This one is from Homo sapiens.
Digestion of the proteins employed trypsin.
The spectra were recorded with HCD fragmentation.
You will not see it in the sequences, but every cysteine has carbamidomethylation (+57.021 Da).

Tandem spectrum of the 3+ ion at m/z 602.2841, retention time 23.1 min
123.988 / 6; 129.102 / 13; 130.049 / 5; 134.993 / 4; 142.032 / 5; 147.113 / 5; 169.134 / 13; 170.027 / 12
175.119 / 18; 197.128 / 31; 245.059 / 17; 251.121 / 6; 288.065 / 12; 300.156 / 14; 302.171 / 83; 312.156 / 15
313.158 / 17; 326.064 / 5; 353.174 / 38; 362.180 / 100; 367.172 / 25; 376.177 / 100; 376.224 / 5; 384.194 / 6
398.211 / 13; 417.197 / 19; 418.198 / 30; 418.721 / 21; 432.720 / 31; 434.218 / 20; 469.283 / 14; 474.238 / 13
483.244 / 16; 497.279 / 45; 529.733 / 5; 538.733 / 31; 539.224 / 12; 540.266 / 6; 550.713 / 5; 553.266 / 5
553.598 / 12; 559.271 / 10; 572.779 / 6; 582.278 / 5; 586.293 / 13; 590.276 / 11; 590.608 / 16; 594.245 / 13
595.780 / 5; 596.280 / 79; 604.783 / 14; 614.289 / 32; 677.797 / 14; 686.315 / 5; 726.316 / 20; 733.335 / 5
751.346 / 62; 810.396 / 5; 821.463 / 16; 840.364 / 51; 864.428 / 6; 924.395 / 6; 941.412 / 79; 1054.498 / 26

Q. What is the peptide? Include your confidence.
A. EERQAHLTNQ[Deamidated]YMQR
Match probability: 98%

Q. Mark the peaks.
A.
ion	m/z
y(1)	175.119
b(6)-H2O++	367.172
b(6)++	376.177
b(7)++	432.720
y(3)	434.218
b(8)-H2O++	474.238
b(8)++	483.244
b(9)++	540.266
y(13)+++	559.271
a(5)	586.293
b(10)-H2O++	595.780
y(9)++	596.280
b(10)++	604.783
b(5)	614.289
b(11)-NH3++	677.797
b(11)++	686.315
y(5)	726.316
b(6)-H2O	733.335
b(6)	751.346
y(6)	840.364
b(7)	864.428
y(7)-NH3	924.395
y(7)	941.412
y(8)	1054.498